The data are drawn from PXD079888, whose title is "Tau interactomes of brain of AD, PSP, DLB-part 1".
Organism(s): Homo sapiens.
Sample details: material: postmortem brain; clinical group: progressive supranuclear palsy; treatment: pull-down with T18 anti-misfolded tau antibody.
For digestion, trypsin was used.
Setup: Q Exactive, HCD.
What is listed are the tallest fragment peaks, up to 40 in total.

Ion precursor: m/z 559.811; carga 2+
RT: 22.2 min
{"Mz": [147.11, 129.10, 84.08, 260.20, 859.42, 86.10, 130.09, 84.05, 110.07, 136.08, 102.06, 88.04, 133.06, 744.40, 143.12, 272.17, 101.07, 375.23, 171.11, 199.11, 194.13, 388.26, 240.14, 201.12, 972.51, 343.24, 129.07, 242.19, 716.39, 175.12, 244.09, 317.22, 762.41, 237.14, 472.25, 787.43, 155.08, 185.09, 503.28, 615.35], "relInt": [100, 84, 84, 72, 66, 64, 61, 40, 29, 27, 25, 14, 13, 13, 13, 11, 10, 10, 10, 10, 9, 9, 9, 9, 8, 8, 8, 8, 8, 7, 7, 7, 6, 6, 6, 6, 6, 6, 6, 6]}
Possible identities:
- [Acetyl]-SKIGSTENLK (prob. 0.40)
Observed mass: 1117.607 Da
Interpreted peaks:
84.05,immonium E-H2O
84.08,immonium K-NH3
86.10,immonium L/I
102.06,a1
129.10,y1-H2O
130.09,y1-NH3
143.12,internal IG-CO
147.11,y1
171.11,internal IG
240.14,b2-H2O
242.19,y2-H2O
244.09,internal EN
260.20,y2
343.24,a3
503.28,y4
859.42,b8
972.51,b9